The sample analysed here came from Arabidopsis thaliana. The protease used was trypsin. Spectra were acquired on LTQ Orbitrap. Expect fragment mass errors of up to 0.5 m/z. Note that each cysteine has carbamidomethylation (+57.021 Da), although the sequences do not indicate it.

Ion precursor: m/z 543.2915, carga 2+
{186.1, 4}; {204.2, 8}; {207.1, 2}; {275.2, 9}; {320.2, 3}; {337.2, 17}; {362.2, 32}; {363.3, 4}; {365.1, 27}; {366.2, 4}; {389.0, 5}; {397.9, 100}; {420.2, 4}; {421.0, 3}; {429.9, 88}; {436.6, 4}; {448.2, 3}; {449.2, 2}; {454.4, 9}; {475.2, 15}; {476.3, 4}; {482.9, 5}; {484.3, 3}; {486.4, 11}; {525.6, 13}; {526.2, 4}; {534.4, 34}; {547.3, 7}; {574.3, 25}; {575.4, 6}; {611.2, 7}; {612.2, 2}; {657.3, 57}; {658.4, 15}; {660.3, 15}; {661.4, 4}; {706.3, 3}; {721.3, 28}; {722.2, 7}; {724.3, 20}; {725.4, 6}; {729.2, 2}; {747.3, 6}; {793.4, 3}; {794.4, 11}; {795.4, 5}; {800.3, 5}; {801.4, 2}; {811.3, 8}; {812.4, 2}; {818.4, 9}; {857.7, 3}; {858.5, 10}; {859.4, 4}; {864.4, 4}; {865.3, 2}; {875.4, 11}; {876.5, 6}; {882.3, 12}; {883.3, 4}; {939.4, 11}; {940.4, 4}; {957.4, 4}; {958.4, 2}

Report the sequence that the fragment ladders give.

The precursor is at m/z 543.2915, its charge is 2+, and its neutral mass is 1084.568 Da.

In the y series, reading runs from the C-terminus and begins at water plus a proton (19.018):
y2 204.2: +185.2 = a mass that would fit A + N, or G + K/Q
y3 275.2: +71.0 = A
y4 362.2: +87.0 = S
y5 475.2: +113.0 = L/I
y6 574.3: +99.1 = V
y7 721.3: +147.0 = tentatively F, or M(+15.99)
y8 858.5: +137.2 = H
What remains between the final y ion and the whole peptide (MH+)? 227.1 = a mass that would fit A + R, or K/Q + V, or L/I + N

b series, read from the N-terminus, starting from a proton (1.007):
b ion 365.1: +364.1 = a gap that this step does not resolve
b ion 611.2: +246.1 = a mass that would fit D + M, or F + V, or M(+15.99) + V
b ion 724.3: +113.1 = L/I
b ion 811.3: +87.0 = S
b ion 882.3: +71.0 = A
b ion 939.4: +57.1 = G
Remainder from the last b ion to MH+ minus water: 128.2 = K/Q

So far the sequence reads <227.1>H<147.0>VLSAG(K/Q), with masses in place of the unread parts. Mass does not tell L from I, so L stands for either.

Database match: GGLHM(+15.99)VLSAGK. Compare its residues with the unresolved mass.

- GGL: calculated 227.127, observed 227.1
- M(+15.99): calculated 147.035, observed 147.0
Calculated mass 1084.570 Da; observed 1084.568 Da.

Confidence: firm
Identified fragments: {"186.1": "y2-H2O", "204.2": "y2", "275.2": "y3", "337.2": "a4", "362.2": "y4", "363.3": "y4 M+1", "365.1": "b4", "366.2": "b4 M+1", "429.9": "y8^2", "475.2": "y5", "476.3": "y5 M+1", "486.4": "y9^2", "534.4": "parent-H2O^2", "574.3": "y6", "575.4": "y6 M+1", "611.2": "b6", "612.2": "b6 M+1", "706.3": "b7-H2O", "721.3": "y7", "722.2": "y7 M+1", "724.3": "b7", "725.4": "b7 M+1", "793.4": "b8-H2O", "811.3": "b8", "812.4": "b8 M+1", "858.5": "y8", "859.4": "y8 M+1", "864.4": "b9-H2O", "865.3": "b9-H2O M+1", "882.3": "b9", "883.3": "b9 M+1", "939.4": "b10", "940.4": "b10 M+1"}